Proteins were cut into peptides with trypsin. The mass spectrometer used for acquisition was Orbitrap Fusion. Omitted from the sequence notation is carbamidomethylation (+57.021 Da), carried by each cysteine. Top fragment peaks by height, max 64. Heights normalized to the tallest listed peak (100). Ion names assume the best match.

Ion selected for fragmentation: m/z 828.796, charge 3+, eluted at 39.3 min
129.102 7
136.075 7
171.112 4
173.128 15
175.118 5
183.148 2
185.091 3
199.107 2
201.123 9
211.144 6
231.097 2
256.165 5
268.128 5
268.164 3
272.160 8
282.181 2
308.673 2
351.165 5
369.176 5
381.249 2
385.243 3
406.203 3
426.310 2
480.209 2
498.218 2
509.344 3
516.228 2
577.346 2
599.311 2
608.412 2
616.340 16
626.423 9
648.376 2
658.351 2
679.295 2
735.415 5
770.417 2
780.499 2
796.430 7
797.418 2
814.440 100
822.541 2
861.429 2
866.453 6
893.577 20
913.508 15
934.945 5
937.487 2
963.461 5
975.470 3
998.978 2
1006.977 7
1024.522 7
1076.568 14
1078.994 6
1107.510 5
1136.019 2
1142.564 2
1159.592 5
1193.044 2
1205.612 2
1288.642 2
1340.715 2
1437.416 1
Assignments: 175.12 -> y1 +R; 406.20 -> y4 +SGS; 616.34 -> y6 +PI; 308.67 -> y6^2; 814.44 -> y8 +PT; 913.51 -> y9 +V; 1076.57 -> y10 +Y; 1205.61 -> y11 +E; 201.12 -> b2 +TV; 272.16 -> b3 +A; 385.24 -> b4 +L; 626.42 -> b6 +KL; 822.54 -> b8 +PV; 893.58 -> b9 +A; 599.31 -> y6-NH3; 796.43 -> y8-H2O; 797.42 -> y8-NH3; 1288.64 -> y12-H2O; 608.41 -> b6-H2O; 173.13 -> a2; 171.11 -> int(VA); 183.15 -> int(LP-CO); 185.09 -> int(PS); 199.11 -> int(PT); 211.14 -> int(LP); 231.10 -> int(TE); 268.16 -> int(PVA); 381.25 -> int(LPVA); 426.31 -> int(ALKL); 516.23 -> int(PSTTE); 679.30 -> int(PSTTEY); 136.08 -> immonium Y
Interpretation: TVALKLPVAPSTTEYVPTPISGSR
Conf.: 99%
Modifications: none
Formula: C112H186N28O35
Monoisotopic mass: 2483.3635 Da
Bond coverage: 13 of 23
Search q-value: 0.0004
Precursor neutral mass: 2483.366 Da
Order not fixed by the main ion series: T1-V2, K5-L6, P7-V8, P10-T13, P17-T18, P19-I20, S21-S23
Probably mixed in: AALLEAINSAQEGIEK/2 at m/z 828.94, with 256.17 -> b3; 861.43 -> y8; 975.47 -> y9; 1159.59 -> y11